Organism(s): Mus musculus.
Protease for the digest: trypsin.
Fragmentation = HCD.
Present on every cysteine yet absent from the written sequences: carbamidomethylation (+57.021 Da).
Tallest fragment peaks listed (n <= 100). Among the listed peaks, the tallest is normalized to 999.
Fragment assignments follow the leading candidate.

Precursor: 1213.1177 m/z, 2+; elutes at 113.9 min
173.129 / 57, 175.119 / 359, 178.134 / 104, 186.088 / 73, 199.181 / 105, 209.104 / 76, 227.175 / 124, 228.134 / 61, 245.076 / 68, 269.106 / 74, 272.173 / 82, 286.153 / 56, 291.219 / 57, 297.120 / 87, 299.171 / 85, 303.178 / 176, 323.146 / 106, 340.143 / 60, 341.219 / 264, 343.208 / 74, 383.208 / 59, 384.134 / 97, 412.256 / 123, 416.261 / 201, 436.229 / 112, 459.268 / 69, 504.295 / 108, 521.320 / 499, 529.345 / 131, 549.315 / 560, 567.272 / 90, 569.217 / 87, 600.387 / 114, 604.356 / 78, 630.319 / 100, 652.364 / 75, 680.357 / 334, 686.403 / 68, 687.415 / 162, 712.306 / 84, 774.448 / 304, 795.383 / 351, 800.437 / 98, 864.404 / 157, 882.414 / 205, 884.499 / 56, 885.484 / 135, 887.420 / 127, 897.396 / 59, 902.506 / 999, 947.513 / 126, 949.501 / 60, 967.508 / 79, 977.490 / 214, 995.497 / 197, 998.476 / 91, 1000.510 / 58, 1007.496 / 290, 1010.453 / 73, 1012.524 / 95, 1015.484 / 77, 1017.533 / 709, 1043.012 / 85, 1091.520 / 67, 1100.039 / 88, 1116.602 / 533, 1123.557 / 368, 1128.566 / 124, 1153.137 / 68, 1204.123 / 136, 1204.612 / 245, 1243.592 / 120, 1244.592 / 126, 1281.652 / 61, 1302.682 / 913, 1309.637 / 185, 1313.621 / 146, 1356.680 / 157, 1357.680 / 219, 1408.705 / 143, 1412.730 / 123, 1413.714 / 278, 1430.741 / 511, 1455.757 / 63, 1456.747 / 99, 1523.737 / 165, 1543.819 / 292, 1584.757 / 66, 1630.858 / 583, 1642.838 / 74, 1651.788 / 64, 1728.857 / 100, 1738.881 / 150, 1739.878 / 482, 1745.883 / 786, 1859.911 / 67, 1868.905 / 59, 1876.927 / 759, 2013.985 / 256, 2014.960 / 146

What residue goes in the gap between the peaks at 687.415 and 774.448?
The gap comes to 87.033. The residue that fits is serine (S), residue mass 87.032.

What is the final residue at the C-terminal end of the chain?
R = arginine.

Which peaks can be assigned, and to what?
902.51: y8; 1302.68: y11; 1745.88: y15; 1876.93: y16; 1017.53: y9; 1630.86: y14; 549.32: b5; 1116.60: y10; 1430.74: y12; 521.32: a5; 1123.56: b10; 175.12: y1; 795.38: b7; 680.36: b6; 774.45: y7; 1543.82: y13; 1007.50: y17^2; 1413.71: y12-17; 341.22: b3; 2013.99: y17; 1204.61: precursor-17^2; 977.49: b9-18; 882.41: b8; 416.26: y3; 995.50: b9; 1309.64: b11; 303.18: y2; 1523.74: b13; 687.42: y6; 864.40: b8-18; 1408.71: b12; 1204.12: precursor-18^2; 885.48: y8-17; 529.35: y4; 227.18: b2; 412.26: b4; 1412.73: y12-18; 600.39: y5; 436.23: internal LNAH; 323.15: internal NAH; 199.18: a2; 1728.86: y15-17; 384.13: internal HMD; 1100.04: y19^2; 299.17: internal LNA; 1043.01: y18^2; 967.51: a9; 209.10: internal AH; 652.36: a6; 269.11: internal HM; 186.09: internal NA; 1091.52: y19-17^2; 1859.91: y16-17; 1651.79: b14; 228.13: internal LN; 340.14: internal AHM; 1000.51: y9-17; 286.15: y2-17; 884.50: y8-18

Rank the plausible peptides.
ILNAHMDSLQWVDQSSALLQR (0.99)

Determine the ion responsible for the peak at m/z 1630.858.
For m/z 1630.858, the assignment is y14: the last 14 residues (SLQWVDQSSALLQR), charge 1+.